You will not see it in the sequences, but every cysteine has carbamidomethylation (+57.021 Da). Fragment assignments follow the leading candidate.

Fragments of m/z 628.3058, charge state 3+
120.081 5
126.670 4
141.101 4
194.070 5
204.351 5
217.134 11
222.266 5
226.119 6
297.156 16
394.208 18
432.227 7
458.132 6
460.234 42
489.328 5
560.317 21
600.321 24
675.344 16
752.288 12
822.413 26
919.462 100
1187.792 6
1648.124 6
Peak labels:
ion	m/z
y5	560.317
y6 +D	675.344
y7 +F	822.413
y8 +P	919.462
y8++	460.234
b6	752.288
b4-H2O	458.132
imm F	120.081
Shortlist:
#1 EACDYLLVPFDANTVR (0.90)
PTMs: only the fixed ones
Precursor mass error: +1.3 ppm
Cleavages seen: 5 of 15
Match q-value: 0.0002
Measured neutral mass: 1881.896 Da
Stretches of unproven order: E1-L6, L7-V8, A12-R16

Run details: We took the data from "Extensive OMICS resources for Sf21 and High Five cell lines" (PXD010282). The study's record names Spodoptera frugiperda and Trichoplusia ni. Sample details: strain: High Five; material: cells; extract: tryptic peptides, high pH reversed-phase prefractionated; method: MaxQuant Andromeda peak list, HCD FTMS. The proteins were cleaved with trypsin. Note that fragments of known charge are reported as if singly charged.